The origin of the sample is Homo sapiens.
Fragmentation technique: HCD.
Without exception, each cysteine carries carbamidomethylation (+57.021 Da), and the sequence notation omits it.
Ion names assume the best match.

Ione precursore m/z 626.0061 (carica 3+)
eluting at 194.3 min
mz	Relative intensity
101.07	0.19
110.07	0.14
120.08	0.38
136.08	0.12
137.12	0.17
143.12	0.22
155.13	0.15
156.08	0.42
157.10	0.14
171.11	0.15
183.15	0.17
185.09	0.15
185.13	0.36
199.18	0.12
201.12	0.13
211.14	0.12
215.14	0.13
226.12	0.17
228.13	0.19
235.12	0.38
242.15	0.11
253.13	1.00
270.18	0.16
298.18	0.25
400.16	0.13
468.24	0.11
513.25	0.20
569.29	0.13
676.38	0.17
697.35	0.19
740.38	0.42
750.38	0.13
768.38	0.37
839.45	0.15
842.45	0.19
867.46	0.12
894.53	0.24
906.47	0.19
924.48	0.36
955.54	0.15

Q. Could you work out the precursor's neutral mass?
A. By the relation M = (m/z − 1.00728) × 3, M is 1874.996 Da.

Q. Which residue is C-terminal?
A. H, that is, histidine.

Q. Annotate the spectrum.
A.
y1 156.08
y2 253.13
y3 400.16
y4 513.25
y7 740.38
b5 569.29
b6 697.35
b7 768.38
b8 867.46
b9 924.48
y2-H2O 235.12
y7-CH4SO 676.38
b7-H2O 750.38
b9-H2O 906.47
a2 171.11
internal-VG 157.10
internal-PQ 226.12
internal-AVG 228.13
internal-QI 242.15
internal-VGI 270.18
internal-PQIE 468.24
imm(Q) 101.07
imm(H) 110.07

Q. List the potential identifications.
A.
1. TPQIEQAVGIVGAVIM[Oxidation]PH (confidence 99%)